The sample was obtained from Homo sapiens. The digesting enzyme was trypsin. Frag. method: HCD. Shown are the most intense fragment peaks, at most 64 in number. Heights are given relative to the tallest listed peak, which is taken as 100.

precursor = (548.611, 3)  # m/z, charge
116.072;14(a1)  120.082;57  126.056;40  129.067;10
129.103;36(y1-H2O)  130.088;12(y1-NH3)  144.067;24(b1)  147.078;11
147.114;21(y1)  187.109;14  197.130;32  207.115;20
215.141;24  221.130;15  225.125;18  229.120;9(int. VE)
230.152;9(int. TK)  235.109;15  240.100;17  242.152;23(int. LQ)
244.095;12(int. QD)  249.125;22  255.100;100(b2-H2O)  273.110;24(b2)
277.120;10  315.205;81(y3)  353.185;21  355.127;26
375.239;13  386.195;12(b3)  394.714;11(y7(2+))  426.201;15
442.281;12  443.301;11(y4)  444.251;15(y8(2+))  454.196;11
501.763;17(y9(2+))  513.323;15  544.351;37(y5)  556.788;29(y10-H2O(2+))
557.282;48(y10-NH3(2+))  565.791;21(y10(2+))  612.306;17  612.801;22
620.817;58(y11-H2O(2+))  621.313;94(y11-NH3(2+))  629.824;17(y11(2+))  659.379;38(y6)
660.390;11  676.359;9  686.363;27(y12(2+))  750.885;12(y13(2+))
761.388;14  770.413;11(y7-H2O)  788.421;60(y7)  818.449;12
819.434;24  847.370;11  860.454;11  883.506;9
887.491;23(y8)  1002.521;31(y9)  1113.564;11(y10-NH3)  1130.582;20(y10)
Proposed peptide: (ac)-TELQQDVEDTKPAK, 99%
Calculated mass: 1642.8050 Da; Intensity explained: 63%; Bond coverage: 12 of 13; Source protein: GRAM domain-containing protein 2B (GRAMD2B, Q96HH9); Position in protein: 2-15; Protein's organism: Homo sapiens; Precursor neutral mass: 1642.811 Da